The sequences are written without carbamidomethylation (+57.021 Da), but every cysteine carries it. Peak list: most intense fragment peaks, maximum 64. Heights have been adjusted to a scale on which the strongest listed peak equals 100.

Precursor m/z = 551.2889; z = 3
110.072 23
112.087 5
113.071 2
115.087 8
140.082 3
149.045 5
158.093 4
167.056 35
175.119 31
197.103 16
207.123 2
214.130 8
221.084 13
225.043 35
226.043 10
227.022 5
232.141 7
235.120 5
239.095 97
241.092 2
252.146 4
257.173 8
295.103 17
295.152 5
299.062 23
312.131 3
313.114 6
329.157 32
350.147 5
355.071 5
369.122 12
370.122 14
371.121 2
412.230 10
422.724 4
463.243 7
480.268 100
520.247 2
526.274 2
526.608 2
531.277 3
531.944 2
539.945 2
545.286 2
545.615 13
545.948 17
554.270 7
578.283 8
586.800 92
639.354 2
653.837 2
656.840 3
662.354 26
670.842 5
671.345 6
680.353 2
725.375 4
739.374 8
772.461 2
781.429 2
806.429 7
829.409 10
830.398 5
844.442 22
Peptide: GRDPGALRPHDPAHR
How sure: firm, 99%
Molecular formula: C69H110N28O20; Theoretical neutral mass: 1650.8451 Da; Protein: Extracellular serine/threonine protein kinase FAM20C (FAM20C, Q8IXL6); Taxon: Homo sapiens; Order taken from the database: G1-R2, P4-A6, L7-R8, P9-D11, P12-A13
Fragment annotation:
m/z 175.119: y1
m/z 480.268: y4
m/z 829.409: y7
m/z 662.354: y12 2+
m/z 214.130: b2
m/z 329.157: b3
m/z 554.270: b6
m/z 412.230: b8 2+
m/z 586.800: b11 2+
m/z 670.842: b13 2+
m/z 739.374: b14 2+
m/z 158.093: y1-NH3
m/z 295.152: y2-NH3
m/z 463.243: y4-NH3
m/z 653.837: y12-NH3 2+
m/z 197.103: b2-NH3
m/z 312.131: b3-NH3
m/z 806.429: b8-NH3
m/z 578.283: b11-NH3 2+
m/z 526.274: a6
m/z 545.286: precursor-H2O 3+
m/z 545.615: precursor-NH3 3+
m/z 207.123: int(PH-CO)
m/z 235.120: int(PH)
m/z 350.147: int(PHD)
m/z 110.072: H immonium
m/z 112.087: R-NH3 immonium
m/z 545.948: precursor-NH3 3+ isotope
m/z 671.345: b13 2+ isotope

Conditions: The sample originates from Homo sapiens. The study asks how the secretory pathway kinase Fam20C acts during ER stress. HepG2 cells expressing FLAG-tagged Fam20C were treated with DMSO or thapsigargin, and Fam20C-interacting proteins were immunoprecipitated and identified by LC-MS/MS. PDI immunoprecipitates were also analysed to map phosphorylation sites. Recorded for this sample: strain: HepG2; material: cells; genotype: FLAG-tagged Fam20C overexpression; extract: anti-FLAG immunoprecipitation, in-gel digest. The protease here was trypsin. MS2 spectra: HCD, acquired on Q Exactive.